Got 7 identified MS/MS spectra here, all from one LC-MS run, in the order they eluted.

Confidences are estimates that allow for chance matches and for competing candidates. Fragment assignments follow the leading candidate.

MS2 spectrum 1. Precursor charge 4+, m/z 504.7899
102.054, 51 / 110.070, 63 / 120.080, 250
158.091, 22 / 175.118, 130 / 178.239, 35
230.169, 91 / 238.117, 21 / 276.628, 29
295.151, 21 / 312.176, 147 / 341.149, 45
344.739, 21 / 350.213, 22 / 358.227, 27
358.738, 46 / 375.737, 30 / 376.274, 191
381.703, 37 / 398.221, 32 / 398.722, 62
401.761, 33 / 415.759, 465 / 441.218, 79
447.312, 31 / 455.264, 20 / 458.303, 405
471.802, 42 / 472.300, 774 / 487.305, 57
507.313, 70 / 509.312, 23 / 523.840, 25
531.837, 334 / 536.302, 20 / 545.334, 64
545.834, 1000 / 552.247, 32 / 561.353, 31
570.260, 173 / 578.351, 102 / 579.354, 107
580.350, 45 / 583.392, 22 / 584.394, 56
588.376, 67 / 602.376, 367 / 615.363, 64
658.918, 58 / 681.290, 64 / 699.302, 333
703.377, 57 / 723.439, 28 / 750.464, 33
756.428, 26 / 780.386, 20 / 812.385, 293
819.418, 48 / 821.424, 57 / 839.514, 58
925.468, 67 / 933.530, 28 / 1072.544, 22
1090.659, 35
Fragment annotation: {"102.05": "E immonium", "110.07": "H immonium", "120.08": "F immonium", "158.09": "y1-NH3", "175.12": "y1", "230.17": "tag ion", "276.63": "y4-H2O^2+", "295.15": "y2-NH3", "312.18": "y2", "341.15": "y5-H2O^2+", "358.74": "b2^2+", "415.76": "b3^2+", "441.22": "y3", "472.30": "b4^2+", "545.83": "b5^2+", "552.25": "y4-H2O", "570.26": "y4", "602.38": "b6^2+", "658.92": "b7^2+", "681.29": "y5-H2O", "699.30": "y5", "723.44": "b8^2+", "812.39": "y6", "925.47": "y7", "1072.54": "y8", "1090.66": "b5"}
Putative peptide: [TMT6plex]-K[TMT6plex]ENLFILEEEHR selected as M+1 (almost certain, 99%)

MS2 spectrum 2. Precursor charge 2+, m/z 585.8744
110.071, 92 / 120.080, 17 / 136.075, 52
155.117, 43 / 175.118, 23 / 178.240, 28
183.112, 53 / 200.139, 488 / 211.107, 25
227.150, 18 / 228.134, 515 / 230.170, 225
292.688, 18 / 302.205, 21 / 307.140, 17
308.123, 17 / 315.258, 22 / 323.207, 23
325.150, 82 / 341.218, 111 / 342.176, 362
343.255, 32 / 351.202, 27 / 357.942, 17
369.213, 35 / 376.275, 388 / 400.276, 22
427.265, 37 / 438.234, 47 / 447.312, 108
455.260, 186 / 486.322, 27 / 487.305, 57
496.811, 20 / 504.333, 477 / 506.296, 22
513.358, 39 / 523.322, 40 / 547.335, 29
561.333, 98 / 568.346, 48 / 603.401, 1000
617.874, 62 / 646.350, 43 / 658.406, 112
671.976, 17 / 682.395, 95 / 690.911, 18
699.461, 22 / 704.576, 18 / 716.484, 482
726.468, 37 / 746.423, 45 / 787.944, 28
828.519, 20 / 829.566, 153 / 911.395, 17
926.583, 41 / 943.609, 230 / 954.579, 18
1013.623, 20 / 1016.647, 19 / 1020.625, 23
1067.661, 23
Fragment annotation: {"200.14": "a2", "211.11": "b2-NH3", "228.13": "b2", "230.17": "tag ion", "325.15": "b3-NH3", "341.22": "INL internal", "342.18": "b3", "376.28": "y1", "427.27": "a4", "438.23": "b4-NH3", "455.26": "b4", "486.32": "y2-H2O", "487.31": "y2-NH3", "504.33": "y2", "568.35": "b5", "603.40": "y3", "699.46": "y4-NH3", "716.48": "y4", "829.57": "y5", "926.58": "y6-NH3", "943.61": "y6"}
Putative peptide: NINLIVQK[TMT6plex] (almost certain, 99%)

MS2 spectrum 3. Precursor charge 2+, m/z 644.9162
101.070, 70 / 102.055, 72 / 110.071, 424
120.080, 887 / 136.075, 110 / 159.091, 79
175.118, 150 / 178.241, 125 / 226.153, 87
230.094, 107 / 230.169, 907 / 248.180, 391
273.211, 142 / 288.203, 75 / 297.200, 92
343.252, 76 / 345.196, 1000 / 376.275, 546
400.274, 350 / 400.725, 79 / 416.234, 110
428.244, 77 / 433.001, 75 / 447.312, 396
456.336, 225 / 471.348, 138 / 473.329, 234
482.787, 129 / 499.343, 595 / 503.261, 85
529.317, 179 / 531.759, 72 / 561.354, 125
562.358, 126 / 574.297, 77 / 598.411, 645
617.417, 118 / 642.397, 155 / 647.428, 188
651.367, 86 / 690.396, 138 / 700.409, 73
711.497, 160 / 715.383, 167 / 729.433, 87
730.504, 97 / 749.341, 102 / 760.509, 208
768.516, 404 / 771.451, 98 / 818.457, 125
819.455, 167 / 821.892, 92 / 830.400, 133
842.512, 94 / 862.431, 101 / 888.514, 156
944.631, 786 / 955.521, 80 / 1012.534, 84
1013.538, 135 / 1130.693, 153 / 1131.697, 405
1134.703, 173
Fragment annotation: {"230.17": "tag ion", "345.20": "b1", "376.28": "y1", "416.23": "b2", "447.31": "y2", "529.32": "b3", "642.40": "b4", "647.43": "y4", "729.43": "b5", "760.51": "y5", "842.51": "b6", "944.63": "y7"}
Putative peptide: [TMT6plex]-N[Deamidated]ALLSLAK[TMT6plex] (almost certain, 99%)

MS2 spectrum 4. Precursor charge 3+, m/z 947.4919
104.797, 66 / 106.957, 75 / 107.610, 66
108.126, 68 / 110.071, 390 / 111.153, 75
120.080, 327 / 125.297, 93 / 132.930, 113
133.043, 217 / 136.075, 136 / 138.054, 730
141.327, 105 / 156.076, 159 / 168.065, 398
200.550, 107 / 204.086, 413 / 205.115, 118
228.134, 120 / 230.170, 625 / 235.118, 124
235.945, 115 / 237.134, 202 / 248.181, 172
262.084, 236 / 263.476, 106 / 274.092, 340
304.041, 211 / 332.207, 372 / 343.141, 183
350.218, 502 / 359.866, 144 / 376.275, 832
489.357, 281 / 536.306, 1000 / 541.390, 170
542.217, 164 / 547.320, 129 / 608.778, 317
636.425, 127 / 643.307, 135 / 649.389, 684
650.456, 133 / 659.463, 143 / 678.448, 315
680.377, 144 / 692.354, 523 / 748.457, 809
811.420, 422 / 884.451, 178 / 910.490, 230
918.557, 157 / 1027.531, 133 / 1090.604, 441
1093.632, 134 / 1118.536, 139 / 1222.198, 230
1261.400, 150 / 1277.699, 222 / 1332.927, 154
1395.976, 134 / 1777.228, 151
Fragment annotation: {"110.07": "H immonium", "120.08": "F immonium", "133.04": "C(cam) immonium", "228.13": "AVG internal", "230.17": "tag ion", "237.13": "b2", "332.21": "b3-H2O", "343.14": "PMN internal", "350.22": "b3", "376.28": "y1", "536.31": "y2", "542.22": "PNTND internal", "608.78": "b11-NH3^2+", "649.39": "y3", "692.35": "b6", "748.46": "y4", "918.56": "y6", "1090.60": "y8", "1118.54": "b10"}
Putative peptide: HVIPMNPNTNDLFSAVGDGIVLC[Carbamidomethyl]K[TMT6plex] (highly likely, 90%)

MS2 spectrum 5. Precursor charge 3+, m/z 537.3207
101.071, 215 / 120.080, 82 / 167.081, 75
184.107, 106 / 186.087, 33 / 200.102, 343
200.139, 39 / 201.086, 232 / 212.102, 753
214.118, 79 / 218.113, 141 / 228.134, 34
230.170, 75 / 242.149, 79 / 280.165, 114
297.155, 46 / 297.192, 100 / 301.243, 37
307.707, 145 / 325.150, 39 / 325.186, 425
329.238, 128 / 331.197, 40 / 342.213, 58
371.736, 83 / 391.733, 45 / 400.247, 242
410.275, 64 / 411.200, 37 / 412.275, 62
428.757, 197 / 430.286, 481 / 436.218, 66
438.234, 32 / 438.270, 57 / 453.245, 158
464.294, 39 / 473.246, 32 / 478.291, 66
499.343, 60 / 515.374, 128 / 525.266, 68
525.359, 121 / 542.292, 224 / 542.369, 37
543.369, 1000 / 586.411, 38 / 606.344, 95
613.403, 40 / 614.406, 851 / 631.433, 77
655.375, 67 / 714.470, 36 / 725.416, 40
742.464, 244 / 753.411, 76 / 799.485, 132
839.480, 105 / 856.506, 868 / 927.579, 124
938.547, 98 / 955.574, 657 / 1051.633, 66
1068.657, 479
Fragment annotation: {"101.07": "Q immonium", "184.11": "PN-CO internal", "186.09": "QG internal", "200.10": "y2-H2O", "200.14": "NI-CO internal", "201.09": "y2-NH3", "212.10": "PN internal", "214.12": "GGV internal", "218.11": "y2", "228.13": "NI internal", "230.17": "tag ion", "242.15": "IQ internal", "301.24": "a1", "325.19": "LPN internal", "329.24": "b1", "331.20": "y3", "412.28": "b2-H2O", "430.29": "b2", "438.27": "LPNI internal", "453.25": "PNIQ internal", "515.37": "a3", "525.27": "y5-NH3", "525.36": "b3-H2O", "542.29": "y5", "543.37": "b3", "586.41": "a4", "614.41": "b4", "655.38": "y6", "714.47": "a5", "742.46": "b5", "799.49": "b6", "839.48": "b7-NH3", "856.51": "b7", "927.58": "a8", "938.55": "b8-NH3", "955.57": "b8", "1051.63": "b9-NH3", "1068.66": "b9"}
Putative peptide: [TMT6plex]-VTIAQGGVLPNIQA (almost certain, 99%)

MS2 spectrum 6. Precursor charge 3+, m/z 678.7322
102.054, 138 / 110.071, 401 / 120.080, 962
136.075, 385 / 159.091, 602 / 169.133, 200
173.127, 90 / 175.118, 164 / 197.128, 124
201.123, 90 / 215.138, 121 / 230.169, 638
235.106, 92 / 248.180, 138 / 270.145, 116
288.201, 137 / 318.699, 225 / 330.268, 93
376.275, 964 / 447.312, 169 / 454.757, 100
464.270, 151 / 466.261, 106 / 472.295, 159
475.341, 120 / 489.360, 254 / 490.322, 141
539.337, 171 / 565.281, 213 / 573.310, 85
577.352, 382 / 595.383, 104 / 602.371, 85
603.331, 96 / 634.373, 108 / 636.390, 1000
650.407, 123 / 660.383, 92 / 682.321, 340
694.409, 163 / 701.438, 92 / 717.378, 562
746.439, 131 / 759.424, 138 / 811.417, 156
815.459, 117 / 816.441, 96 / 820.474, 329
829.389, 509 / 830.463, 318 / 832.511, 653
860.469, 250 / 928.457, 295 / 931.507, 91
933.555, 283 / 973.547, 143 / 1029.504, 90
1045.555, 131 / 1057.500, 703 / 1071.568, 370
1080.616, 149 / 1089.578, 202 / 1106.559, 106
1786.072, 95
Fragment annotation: {"102.05": "E immonium", "136.08": "Y immonium", "230.17": "tag ion", "318.70": "y3^2+", "376.28": "y1", "472.30": "b2", "539.34": "y2", "603.33": "b3", "636.39": "y3", "717.38": "b4", "830.46": "b5", "832.51": "y5", "931.51": "b6", "1071.57": "b8-H2O", "1089.58": "b8"}
Putative peptide: [TMT6plex]-ELMNLTGTIPVPYK[TMT6plex] (highly likely, 90%)

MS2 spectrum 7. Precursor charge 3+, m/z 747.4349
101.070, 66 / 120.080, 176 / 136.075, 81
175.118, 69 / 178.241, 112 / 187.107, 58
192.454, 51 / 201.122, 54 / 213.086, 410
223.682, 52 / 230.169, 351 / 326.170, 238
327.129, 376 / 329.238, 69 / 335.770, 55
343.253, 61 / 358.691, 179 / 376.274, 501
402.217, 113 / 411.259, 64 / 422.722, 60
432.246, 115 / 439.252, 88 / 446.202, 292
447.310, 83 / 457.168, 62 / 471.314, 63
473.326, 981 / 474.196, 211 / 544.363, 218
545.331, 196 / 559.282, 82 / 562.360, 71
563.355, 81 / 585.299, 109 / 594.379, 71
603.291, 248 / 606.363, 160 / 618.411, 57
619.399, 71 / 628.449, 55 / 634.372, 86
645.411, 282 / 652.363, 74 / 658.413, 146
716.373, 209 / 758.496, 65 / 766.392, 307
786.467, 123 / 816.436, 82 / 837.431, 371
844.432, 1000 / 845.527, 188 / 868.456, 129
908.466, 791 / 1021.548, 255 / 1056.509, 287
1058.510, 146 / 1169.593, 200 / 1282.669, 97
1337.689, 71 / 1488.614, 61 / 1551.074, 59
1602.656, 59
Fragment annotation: {"101.07": "Q immonium", "230.17": "tag ion", "326.17": "PDL internal", "376.27": "y1", "402.22": "b2", "439.25": "PDLL internal", "473.33": "y2", "544.36": "y3", "603.29": "b5", "645.41": "y4", "716.37": "b6", "758.50": "y5", "816.44": "a7", "844.43": "b7", "845.53": "y6", "1056.51": "b9", "1169.59": "b10", "1282.67": "b11"}
Putative peptide: [TMT6plex]-GN[Deamidated]SGGIQPDLLISLTAPK[TMT6plex] (almost certain, 98%)

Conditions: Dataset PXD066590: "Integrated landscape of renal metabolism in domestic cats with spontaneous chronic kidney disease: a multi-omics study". Sample source (organism): Felis catus. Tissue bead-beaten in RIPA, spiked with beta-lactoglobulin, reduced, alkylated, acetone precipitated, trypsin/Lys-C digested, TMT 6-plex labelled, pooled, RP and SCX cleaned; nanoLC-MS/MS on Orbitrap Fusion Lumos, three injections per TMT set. Recorded for this sample: material: kidney cortex. Proteins were proteolysed with trypsin. The instrument used was Orbitrap Fusion Lumos.